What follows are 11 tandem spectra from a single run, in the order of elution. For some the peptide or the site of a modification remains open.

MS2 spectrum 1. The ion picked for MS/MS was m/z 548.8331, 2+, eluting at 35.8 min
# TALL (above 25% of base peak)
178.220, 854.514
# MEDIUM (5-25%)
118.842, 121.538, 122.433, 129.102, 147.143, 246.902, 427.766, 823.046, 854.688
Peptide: KNPLK[GG]NLR
Posterior probability: 55%
Ions assigned:
y6++ 427.766
y6 854.514

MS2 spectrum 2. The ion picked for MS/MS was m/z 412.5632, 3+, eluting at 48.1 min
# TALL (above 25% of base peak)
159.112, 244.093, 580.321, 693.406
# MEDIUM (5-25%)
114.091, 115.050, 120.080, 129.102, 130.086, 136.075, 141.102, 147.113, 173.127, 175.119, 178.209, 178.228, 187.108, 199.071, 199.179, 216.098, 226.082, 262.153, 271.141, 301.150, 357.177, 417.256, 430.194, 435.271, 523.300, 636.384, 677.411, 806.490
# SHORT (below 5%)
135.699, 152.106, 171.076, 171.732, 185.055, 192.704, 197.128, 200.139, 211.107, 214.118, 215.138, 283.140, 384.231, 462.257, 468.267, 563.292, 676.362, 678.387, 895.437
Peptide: SVNELIYK[GG]R
Posterior probability: 99%
Molecular formula: C54H90N16O17
Theoretical neutral mass: 1234.6670 Da
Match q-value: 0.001
Ions assigned:
immonium Y 136.075
a2 159.112
y1 175.119
b2 187.108
int. VN 214.118
int. NE-CO 216.098
int. NE-H2O 226.082
int. NE 244.093
b3-H2O 283.140
b3 301.150
int. NEL 357.177
y2 417.256
b4 430.194
y6++ 468.267
y3-NH3 563.292
y3 580.321
y4 693.406
y5 806.490

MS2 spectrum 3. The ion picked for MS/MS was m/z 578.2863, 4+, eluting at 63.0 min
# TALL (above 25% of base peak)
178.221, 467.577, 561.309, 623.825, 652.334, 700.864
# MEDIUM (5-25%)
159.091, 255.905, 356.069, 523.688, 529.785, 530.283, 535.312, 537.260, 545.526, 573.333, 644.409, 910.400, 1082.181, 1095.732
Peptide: GGSGLSHAGWPGSTPSVSDLERR
Posterior probability: 60%
Ions assigned:
immonium W 159.091
y13+++ 467.577
y9++ 529.785
y9++ 13C 530.283
y11++ 623.825
y12++ 652.334
y13++ 700.864

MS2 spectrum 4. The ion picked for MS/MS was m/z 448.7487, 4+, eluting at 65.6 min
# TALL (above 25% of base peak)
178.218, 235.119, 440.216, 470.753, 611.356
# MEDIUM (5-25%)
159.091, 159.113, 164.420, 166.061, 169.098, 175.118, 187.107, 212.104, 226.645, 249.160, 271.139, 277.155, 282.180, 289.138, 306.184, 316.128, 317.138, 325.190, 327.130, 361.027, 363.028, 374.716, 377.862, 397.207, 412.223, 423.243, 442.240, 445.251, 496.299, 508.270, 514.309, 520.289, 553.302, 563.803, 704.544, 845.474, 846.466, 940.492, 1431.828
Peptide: DPNLLLSVSK[GG]DHALR
Posterior probability: 99%
Molecular formula: C77H130N24O25
Theoretical neutral mass: 1790.9639 Da
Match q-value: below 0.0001
Ions assigned:
y1 175.118
int. PNL 325.190
b3 327.130
a4 412.223
b4 440.216
y7++ 470.753
y4 496.299
y8++ 520.289
b5 553.302
y9++ 563.803
y7 940.492

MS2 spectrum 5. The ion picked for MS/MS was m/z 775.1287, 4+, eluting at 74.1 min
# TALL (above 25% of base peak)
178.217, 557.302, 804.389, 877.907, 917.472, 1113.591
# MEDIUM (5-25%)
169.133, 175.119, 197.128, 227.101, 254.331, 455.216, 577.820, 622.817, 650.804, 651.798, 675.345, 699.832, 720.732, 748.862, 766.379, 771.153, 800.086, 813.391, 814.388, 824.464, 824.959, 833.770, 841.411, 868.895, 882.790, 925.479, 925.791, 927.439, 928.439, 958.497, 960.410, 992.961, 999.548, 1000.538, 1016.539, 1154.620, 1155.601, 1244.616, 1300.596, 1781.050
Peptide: EKVWAHYEEQPVEEVMPVLEEK[GG]ER
Posterior probability: 90%
Molecular formula: C137H209N35O45S
Theoretical neutral mass: 3096.4863 Da
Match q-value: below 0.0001
Ions assigned:
int. PV-CO 169.133
y1 175.119
int. PV 197.128
int. PVEE 455.216
y8++ 557.302
y9++ 622.817
b10++ 650.804
y4 675.345
b12++ 748.862
y5 804.389
b13++ 813.391
b14-H2O++ 868.895
b14++ 877.907
y6 917.472
b15++ 927.439
b16++ 992.961
y7 1016.539
y8 1113.591
b10 1300.596

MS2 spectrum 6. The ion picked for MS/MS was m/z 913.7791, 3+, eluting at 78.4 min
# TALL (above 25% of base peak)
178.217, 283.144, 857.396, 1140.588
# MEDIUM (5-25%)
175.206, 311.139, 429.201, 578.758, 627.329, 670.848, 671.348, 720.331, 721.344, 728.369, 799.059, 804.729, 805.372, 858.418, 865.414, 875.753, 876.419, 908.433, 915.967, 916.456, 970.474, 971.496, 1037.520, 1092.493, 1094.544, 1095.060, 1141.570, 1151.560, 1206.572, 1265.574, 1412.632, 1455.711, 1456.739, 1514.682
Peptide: FYQNNK[GG]DFIDSLGLLHEQNMAK
Posterior probability: 90%
Molecular formula: C121H183N33O38S
Theoretical neutral mass: 2738.3122 Da
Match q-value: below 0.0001
Ions assigned:
a2 283.144
b2 311.139
y7++ 429.201
y11++ 627.329
y12++ 670.848
y12++ 13C 671.348
y6 720.331
y13++ 728.369
y7 857.396
b14-H2O++ 876.419
y16++ 915.967
y8 970.474
y10 1140.588
y20-NH3++ 1206.572
y13 1455.711

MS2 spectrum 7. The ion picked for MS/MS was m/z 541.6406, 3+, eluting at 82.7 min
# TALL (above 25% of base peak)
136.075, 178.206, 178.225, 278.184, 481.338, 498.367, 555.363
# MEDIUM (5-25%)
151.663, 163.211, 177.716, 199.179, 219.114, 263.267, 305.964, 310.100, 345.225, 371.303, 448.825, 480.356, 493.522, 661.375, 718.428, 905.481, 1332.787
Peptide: K[GG]LFGTPFYPLIGR
Posterior probability: 90%
Molecular formula: C79H119N19O18
Theoretical neutral mass: 1621.8980 Da
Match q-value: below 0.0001
Ions assigned:
immonium Y 136.075
y5++ 278.184
y3 345.225
y5 555.363
b5 661.375
y6 718.428
b7 905.481

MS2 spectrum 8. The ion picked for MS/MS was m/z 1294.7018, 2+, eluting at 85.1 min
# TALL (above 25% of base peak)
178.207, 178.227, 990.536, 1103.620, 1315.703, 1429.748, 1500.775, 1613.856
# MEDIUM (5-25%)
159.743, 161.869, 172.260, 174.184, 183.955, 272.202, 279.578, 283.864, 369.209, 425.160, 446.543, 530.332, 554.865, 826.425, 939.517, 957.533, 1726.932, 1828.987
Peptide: SLSVLSSSTIIANPDIPEAYK[GG]LR
Posterior probability: 90%
Molecular formula: C114H190N30O38
Theoretical neutral mass: 2587.3857 Da
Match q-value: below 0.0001
Ions assigned:
b4-H2O 369.209
y3 530.332
b10-H2O 957.533
y7 990.536
y8 1103.620
y10 1315.703
y11 1429.748
y12 1500.775
y13 1613.856
y14 1726.932

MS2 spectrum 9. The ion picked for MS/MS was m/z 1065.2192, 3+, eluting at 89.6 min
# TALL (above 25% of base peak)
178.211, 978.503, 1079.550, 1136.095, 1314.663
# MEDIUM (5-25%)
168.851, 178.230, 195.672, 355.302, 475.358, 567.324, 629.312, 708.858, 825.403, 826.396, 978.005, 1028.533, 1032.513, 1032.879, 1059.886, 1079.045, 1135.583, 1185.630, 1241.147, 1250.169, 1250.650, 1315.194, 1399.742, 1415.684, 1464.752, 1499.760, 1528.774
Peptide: VPAEGLEEVLTTPETVLTGHTEK[GG]IC[Carbamidomethyl]SLR
Posterior probability: 90%
Molecular formula: C137H229N37O48S
Theoretical neutral mass: 3192.6336 Da
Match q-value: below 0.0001
Ions assigned:
b6 567.324
y9++ 629.312
b8 825.403
y16++ 978.005
y16++ 13C 978.503
y17++ 1028.533
y18++ 1079.045
y19++ 1135.583
y21-NH3++ 1241.147
y10 1314.663
y11 1415.684
y12 1528.774

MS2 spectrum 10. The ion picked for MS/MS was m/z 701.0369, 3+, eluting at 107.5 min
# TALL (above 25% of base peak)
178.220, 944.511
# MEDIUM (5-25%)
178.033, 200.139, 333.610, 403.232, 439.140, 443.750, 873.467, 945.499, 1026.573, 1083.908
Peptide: NIK[GG]TIAEC[Carbamidomethyl]LADELINAAK
Posterior probability: 60%
Ions assigned:
a2 200.139
y4 403.232
y8 873.467
y9 944.511

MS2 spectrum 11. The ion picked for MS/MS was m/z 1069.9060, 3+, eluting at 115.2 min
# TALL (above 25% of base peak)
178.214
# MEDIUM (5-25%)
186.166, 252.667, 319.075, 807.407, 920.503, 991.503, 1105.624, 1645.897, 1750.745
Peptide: AIMNLVTGVTSLTFNPTTEILAIASEK[GG]MK
Posterior probability: 55%
Alternative assignments: AIMNLVTGVTSLTFNPTTEILAIASEKMK[GG], 5%
The peaks do not settle the modification site.
Ions assigned for the leading candidate:
y6 807.407
y7 920.503
y14 1645.897

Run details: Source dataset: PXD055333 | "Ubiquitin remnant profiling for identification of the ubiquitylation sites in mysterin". Source species: Homo sapiens. Recorded for this sample: strain: HEK293T; material: cells; genotype: mysterin RING finger mutant (H4014N) overexpression; extract: K-ε-GG ubiquitin remnant peptide enrichment. For digestion, trypsin was used. Data were collected with HCD fragmentation on Orbitrap Fusion Lumos.